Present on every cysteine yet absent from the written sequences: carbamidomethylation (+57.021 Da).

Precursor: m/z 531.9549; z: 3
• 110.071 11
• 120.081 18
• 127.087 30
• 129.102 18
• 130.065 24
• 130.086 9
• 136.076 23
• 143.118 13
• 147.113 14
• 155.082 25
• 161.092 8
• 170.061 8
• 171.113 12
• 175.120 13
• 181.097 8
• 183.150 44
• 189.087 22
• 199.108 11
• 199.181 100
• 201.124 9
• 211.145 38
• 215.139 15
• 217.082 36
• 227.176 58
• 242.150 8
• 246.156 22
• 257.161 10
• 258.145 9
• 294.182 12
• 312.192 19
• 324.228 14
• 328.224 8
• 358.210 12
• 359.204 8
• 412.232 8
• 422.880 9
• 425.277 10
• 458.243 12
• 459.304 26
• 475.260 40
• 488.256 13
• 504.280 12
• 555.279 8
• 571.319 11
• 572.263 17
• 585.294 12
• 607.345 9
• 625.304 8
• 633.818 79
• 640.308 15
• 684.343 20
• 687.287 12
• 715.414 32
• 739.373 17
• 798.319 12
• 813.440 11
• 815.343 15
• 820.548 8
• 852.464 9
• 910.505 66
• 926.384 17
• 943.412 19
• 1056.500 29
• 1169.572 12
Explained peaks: 110.071 (immonium H), 129.102 (y1-18), 130.086 (y1-17), 147.113 (y1), 199.181 (a2), 227.176 (b2), 257.161 (y2-18), 258.145 (y2-17), 294.182 (int LTP-18), 312.192 (int LTP), 324.228 (int PLL), 328.224 (b3), 412.232 (y3), 422.880 (y10^3), 425.277 (b4), 572.263 (y4), 585.294 (y9^2), 625.304 (y10-17^2), 633.818 (y10^2), 684.343 (y11^2), 687.287 (y5), 798.319 (y6-17), 815.343 (y6), 926.384 (y7-17), 943.412 (y7), 1056.500 (y8), 1169.572 (y9)
Possible peptides:
1) ILTPLLQQDCHQK, 0.99
Calculated mass: 1592.8345 Da
Mass error: +5.3 ppm
Explained intensity: 45%
Cleavages seen: 10 of 12
Observed mass: 1592.843 Da
Cleavage: one end was not made by the enzyme
Order taken from the database: H11-Q12

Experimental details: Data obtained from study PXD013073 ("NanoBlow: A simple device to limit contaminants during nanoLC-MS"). The sample originates from Mus musculus. Digestion: trypsin. The peptide ions were fragmented by HCD; the mass spectrometer was Q Exactive.